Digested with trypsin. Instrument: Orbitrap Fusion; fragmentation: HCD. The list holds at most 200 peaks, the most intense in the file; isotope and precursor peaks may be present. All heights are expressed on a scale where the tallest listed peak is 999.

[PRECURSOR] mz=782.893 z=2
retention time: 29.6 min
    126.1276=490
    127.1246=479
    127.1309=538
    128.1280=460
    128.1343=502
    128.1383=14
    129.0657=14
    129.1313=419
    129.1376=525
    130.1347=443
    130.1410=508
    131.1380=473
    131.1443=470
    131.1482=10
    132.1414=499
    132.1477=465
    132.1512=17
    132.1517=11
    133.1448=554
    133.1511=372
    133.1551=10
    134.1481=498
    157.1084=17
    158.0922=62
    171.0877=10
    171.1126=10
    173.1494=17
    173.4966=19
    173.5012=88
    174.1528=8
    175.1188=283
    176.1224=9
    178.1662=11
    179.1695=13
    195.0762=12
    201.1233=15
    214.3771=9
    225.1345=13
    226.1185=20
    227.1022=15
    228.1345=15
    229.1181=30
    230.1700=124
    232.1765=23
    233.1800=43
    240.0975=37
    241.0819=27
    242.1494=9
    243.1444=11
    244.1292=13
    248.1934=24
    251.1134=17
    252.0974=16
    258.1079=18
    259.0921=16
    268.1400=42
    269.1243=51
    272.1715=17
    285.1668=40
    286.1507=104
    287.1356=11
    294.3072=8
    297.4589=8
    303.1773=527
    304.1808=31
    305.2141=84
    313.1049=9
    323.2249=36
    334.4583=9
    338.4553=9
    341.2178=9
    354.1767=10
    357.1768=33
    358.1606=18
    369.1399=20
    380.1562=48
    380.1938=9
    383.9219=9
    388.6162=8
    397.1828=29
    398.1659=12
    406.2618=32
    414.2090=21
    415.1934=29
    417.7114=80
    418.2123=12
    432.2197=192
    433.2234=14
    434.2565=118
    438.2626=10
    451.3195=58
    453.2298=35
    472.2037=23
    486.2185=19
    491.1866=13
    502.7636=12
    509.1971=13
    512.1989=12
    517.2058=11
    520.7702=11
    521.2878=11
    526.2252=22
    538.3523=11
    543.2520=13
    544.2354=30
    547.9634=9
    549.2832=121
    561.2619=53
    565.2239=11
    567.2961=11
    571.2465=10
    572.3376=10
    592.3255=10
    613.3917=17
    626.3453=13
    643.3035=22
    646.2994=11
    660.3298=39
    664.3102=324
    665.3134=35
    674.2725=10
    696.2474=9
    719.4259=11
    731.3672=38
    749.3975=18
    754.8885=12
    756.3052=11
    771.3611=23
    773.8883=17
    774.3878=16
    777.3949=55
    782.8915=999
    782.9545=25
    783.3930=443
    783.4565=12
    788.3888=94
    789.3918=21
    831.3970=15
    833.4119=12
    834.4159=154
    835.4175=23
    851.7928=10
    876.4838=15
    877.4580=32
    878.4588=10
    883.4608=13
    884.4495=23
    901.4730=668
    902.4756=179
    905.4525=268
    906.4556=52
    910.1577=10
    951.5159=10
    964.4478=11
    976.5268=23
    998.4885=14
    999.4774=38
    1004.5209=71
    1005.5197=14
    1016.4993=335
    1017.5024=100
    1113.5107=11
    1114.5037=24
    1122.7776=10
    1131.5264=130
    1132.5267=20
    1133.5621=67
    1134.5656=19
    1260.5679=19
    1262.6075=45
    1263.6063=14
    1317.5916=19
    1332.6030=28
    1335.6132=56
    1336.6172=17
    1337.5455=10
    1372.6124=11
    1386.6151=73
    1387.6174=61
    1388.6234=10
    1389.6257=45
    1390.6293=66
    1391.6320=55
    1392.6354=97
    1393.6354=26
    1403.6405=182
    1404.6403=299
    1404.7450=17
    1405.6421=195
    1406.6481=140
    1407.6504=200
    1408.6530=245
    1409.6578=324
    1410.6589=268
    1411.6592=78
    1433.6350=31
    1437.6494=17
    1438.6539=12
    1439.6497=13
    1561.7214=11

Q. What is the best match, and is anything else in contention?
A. [+304.2071]-EDDLGAVEEQR - secure, 99%

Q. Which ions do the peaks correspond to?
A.
175.12	y1 +R
303.18	y2 +Q
432.22	y3 +E
561.26	y4 +E
660.33	y5 +V
731.37	y6 +A
788.39	y7 +G
901.47	y8 +L
1016.50	y9 +D
1131.53	y10 +D
434.26	b1 +[+304.2071]-E
549.28	b2 +D
664.31	b3 +D
777.39	b4 +L
834.42	b5 +G
905.45	b6 +A
1004.52	b7 +V
1133.56	b8 +E
1262.61	b9 +E
157.11	y1-H2O
158.09	y1-NH3
285.17	y2-H2O
286.15	y2-NH3
414.21	y3-H2O
415.19	y3-NH3
543.25	y4-H2O
544.24	y4-NH3
643.30	y5-NH3
771.36	y7-NH3
883.46	y8-H2O
884.45	y8-NH3
998.49	y9-H2O
999.48	y9-NH3
1113.51	y10-H2O
1114.50	y10-NH3
646.30	b3-H2O
406.26	a1
521.29	a2
749.40	a4
877.46	a6
976.53	a7
773.89	p-H2O 2+
782.89	p 2+
129.07	int. GA
171.11	int. LG
201.12	int. DL-CO
228.13	int. GAV
229.12	int. DL
240.10	int. EQ-H2O
241.08	int. EE-H2O
242.15	int. LGA
258.11	int. EQ
259.09	int. EE
341.22	int. LGAV
357.18	int. DLGA
358.16	int. VEE
486.22	int. VEEQ
305.21	whole tag
126.13	tag reporter
127.12	tag reporter
127.13	tag reporter
128.13	tag reporter
128.13	tag reporter
128.14	tag reporter
129.13	tag reporter
129.14	tag reporter
130.13	tag reporter
130.14	tag reporter
131.14	tag reporter
131.14	tag reporter
131.15	tag reporter
132.14	tag reporter
132.15	tag reporter
132.15	tag reporter
132.15	tag reporter
133.14	tag reporter
133.15	tag reporter
133.16	tag reporter
134.15	tag reporter
176.12	y1 isotope
304.18	y2 isotope
433.22	y3 isotope
665.31	b3 isotope
774.39	p-H2O 2+ isotope
783.39	p 2+ isotope
789.39	y7 isotope
835.42	b5 isotope
878.46	a6 isotope
902.48	y8 isotope
906.46	b6 isotope
1005.52	b7 isotope
1017.50	y9 isotope
1132.53	y10 isotope
1134.57	b8 isotope
1263.61	b9 isotope

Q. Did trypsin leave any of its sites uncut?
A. Zero missed sites.